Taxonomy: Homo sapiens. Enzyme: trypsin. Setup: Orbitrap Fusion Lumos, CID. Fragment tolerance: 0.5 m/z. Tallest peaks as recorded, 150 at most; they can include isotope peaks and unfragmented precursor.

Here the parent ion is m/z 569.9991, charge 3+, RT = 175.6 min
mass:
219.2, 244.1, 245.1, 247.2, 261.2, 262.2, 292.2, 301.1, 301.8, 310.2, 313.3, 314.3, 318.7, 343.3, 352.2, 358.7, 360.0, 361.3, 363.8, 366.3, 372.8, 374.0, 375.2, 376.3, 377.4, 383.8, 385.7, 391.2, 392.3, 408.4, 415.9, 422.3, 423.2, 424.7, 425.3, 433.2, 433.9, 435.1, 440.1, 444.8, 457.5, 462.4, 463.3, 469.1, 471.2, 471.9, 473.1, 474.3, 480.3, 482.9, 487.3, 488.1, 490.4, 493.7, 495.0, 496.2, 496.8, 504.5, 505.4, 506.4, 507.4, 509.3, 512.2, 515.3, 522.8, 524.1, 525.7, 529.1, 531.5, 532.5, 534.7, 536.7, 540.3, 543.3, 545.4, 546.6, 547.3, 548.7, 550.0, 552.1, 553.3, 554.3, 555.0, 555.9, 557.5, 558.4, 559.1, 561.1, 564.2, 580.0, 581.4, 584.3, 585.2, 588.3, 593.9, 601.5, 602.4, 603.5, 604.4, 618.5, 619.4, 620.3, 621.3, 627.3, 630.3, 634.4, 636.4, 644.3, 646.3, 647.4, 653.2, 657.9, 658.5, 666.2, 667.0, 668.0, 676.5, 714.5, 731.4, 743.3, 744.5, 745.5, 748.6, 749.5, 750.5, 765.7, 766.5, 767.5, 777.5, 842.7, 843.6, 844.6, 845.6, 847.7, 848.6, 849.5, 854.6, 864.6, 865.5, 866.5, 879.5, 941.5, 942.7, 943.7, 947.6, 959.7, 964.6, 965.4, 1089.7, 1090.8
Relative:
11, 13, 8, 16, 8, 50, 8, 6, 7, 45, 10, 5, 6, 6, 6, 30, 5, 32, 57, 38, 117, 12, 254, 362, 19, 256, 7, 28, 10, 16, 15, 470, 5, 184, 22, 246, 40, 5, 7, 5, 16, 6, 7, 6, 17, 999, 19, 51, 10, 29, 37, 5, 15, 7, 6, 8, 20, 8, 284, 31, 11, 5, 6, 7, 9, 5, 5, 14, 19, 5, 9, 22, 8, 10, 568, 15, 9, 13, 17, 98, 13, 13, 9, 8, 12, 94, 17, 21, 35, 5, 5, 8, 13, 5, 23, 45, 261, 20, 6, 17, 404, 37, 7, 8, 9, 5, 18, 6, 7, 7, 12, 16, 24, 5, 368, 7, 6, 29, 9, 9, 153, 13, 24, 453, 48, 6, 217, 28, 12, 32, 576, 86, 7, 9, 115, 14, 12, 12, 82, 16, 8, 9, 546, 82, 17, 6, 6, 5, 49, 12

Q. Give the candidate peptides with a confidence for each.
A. [TMT6plex]-LNTWVVFNEK[TMT6plex]
Chance of being right: 0.99

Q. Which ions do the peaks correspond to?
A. 376.3 = y1, 505.4 = y2, 619.4 = y3, 310.2 = y3^2, 766.5 = y4, 383.8 = y4^2, 865.5 = y5, 433.2 = y5^2, 482.9 = y6^2, 558.4 = b3, 744.5 = b4, 372.8 = b4^2, 843.6 = b5, 422.3 = b5^2, 942.7 = b6, 471.9 = b6^2, 1089.7 = b7, 545.4 = b7^2, 667.0 = b9^2, 487.3 = y2-18, 601.5 = y3-18, 749.5 = y4-17, 848.6 = y5-17, 424.7 = y5-17^2 or y5-18^2, 602.4 = b8^2 or y3-17, 377.4 = y1 isotope, 506.4 = y2 isotope, 620.3 = y3 isotope, 745.5 = b4 isotope, 750.5 = y4-17 isotope, 767.5 = y4 isotope, 844.6 = b5 isotope, 849.5 = y5-17 isotope, 866.5 = y5 isotope, 943.7 = b6 isotope, 1090.8 = b7 isotope

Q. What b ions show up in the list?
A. b3, b4, b5, b6, b7 and b9.

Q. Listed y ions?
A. y1, y2, y3, y4, y5 and y6.

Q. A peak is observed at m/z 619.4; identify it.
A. m/z 619.4 represents y3, namely the last 3 residues (NEK), charge 1+.

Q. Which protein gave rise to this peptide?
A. Nesprin-2 (SYNE2, Q8WXH0), residues 5916 to 5925.